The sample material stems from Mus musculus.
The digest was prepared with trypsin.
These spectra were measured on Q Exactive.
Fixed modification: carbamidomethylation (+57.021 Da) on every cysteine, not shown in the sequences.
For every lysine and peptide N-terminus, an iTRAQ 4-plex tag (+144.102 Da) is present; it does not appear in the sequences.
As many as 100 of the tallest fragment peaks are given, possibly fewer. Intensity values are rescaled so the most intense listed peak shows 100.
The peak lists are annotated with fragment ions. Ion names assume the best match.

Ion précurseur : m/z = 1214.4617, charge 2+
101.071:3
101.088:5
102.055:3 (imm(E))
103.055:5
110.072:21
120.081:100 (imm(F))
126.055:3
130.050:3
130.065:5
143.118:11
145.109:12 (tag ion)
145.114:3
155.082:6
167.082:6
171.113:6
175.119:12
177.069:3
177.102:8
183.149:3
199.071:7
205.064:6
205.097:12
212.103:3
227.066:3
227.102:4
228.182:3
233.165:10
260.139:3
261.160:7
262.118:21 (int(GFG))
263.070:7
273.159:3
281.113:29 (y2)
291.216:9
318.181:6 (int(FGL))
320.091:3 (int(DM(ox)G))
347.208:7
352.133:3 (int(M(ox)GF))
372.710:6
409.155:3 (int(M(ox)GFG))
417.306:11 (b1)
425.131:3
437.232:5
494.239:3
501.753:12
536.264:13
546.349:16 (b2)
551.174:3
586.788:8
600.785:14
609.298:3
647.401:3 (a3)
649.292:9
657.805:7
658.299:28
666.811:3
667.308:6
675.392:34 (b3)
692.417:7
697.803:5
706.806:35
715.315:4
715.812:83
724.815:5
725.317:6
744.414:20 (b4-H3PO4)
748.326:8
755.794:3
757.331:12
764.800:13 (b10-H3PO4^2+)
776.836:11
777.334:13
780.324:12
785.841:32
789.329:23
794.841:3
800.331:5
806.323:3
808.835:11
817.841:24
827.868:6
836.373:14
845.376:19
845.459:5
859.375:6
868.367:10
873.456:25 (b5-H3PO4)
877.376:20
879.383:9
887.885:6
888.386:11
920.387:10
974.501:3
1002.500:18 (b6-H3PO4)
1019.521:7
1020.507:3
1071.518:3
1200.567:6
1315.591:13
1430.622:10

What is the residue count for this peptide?
Residue count: 17.

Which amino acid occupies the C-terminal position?
Aspartate, i.e. D.

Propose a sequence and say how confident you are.
KEES(ph)EES(ph)EDDM(ox)GFGLFD - very strong